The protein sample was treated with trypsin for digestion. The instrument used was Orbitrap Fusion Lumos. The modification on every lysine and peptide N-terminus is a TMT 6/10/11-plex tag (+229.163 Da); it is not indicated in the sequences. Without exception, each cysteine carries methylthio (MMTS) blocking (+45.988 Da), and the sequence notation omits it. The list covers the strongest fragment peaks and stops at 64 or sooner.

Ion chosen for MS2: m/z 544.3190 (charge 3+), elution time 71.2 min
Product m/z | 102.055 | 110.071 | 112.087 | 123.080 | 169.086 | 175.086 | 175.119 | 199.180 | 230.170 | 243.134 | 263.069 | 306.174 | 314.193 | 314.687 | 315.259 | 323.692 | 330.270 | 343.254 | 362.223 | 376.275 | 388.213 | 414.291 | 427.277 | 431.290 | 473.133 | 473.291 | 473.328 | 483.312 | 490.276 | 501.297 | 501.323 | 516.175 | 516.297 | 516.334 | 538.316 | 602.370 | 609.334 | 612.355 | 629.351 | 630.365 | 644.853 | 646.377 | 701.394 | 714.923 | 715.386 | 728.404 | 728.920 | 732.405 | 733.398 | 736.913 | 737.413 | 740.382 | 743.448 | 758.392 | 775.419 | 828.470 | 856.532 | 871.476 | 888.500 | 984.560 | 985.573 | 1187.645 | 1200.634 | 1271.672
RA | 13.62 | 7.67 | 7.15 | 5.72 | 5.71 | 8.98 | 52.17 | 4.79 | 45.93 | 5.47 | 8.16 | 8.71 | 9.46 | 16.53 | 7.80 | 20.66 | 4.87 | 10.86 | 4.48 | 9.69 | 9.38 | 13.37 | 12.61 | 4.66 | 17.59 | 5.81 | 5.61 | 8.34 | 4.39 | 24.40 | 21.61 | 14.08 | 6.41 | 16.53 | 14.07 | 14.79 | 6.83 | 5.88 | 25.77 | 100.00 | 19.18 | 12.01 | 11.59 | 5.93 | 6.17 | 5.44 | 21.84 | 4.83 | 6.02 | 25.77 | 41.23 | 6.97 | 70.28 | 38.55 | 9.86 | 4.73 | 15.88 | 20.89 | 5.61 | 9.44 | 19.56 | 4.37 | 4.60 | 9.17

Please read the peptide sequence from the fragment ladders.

The precursor at m/z 544.3190, charge 3+, has a neutral mass of 1629.935 Da.

y series, C-terminal end first, starting from the mass of water plus a proton (19.018):
y1 175.119: +156.101 = R
y? 646.377: +471.258 = a gap (residues unknown)
y? 775.419: +129.042 = E
y? 888.500: +113.081 = L/I
Step from the final y ion to the whole peptide (MH+): 742.44 = a gap (residues unknown)

b ions, from the N-terminus, starting at a proton (1.007):
b1 343.254: +342.247 = L/I with the terminal +229.16
b2 414.291: +71.037 = A
b3 501.323: +87.032 = S
b4 630.365: +129.042 = E
b5 743.448: +113.083 = L/I
b6 856.532: +113.084 = L/I
b7 985.573: +129.041 = E
b? 1187.645: +202.072 = perhaps A + M, or D + S (order unknown)
Between the last b ion and the whole peptide (MH+ - H2O): 425.29 = a gap (residues unknown)

Between the cleavages of b 1187.645 and y 175.119, by the precursor mass: 269.19 = perhaps L/I + R (order unknown)

From these steps alone: LASELLE[202.072 Da][269.19 Da]R. I and L are not distinguished.

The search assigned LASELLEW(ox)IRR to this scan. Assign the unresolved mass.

202.072 Da is W(ox), whose residues add up to 202.074.
269.19 Da is IR, whose residues add up to 269.185.
Total: 1629.941 Da calculated, 1629.935 Da from the precursor.

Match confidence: 0.90
Identified fragments: 102.055 E immonium, 112.087 R-NH3 immonium, 175.119 y1, 230.170 tag ion, 243.134 internal EL, 314.193 y2-NH3, 315.259 a1, 323.692 y4 2+, 343.254 b1, 388.213 y5 2+, 414.291 b2, 427.277 y3-NH3, 473.328 a3, 483.312 b3-H2O, 501.297 y7 2+, 501.323 b3, 538.316 parent-H2O 3+, 602.370 a4, 609.334 y9 2+, 612.355 b4-H2O, 629.351 y4-NH3, 630.365 b4, 644.853 y10 2+, 646.377 y4, 728.920 b10 2+, 743.448 b5, 758.392 y5-NH3, 775.419 y5, 856.532 b6, 871.476 y6-NH3, 888.500 y6, 984.560 y7-NH3, 985.573 b7, 1187.645 b8, 1200.634 y9-NH3, 1271.672 y10-NH3